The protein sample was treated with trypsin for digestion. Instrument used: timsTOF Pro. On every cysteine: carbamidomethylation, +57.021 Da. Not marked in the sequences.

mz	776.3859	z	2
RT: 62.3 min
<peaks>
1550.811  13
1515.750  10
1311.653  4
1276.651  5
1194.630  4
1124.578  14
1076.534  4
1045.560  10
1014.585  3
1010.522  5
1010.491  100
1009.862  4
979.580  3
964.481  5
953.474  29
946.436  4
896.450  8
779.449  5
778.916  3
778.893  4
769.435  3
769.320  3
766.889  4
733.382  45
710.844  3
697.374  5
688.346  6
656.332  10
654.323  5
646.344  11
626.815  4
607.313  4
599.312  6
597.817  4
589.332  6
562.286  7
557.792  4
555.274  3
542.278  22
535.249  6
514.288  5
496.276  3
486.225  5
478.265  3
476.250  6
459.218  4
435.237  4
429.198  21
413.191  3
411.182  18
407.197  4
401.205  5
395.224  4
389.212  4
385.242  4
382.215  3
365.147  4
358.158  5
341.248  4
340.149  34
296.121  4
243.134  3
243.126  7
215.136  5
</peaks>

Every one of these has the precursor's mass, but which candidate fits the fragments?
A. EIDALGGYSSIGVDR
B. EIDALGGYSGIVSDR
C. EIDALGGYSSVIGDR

B, peptide EIDALGGYSGIVSDR.

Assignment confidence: very high, 99%
Assignments:
| m/z | ion |
|---|---|
| 476.250 | y4+ |
| 589.332 | y5+ |
| 646.344 | y6+ |
| 733.382 | y7+ |
| 896.450 | y8+ |
| 953.474 | y9+ |
| 1010.491 | y10+ |
| 562.286 | y11++ |
| 1194.630 | y12+ |
| 597.817 | y12++ |
| 243.134 | b2+ |
| 358.158 | b3+ |
| 429.198 | b4+ |
| 542.278 | b5+ |
| 599.312 | b6+ |
| 656.332 | b7+ |
| 1076.534 | b11+ |
| 459.218 | y4-NH3+ |
| 340.149 | b3-H2O+ |
| 411.182 | b4-H2O+ |
| 215.136 | a2+ |
| 401.205 | a4+ |
| 514.288 | a5+ |
| 365.147 | int. GGYS |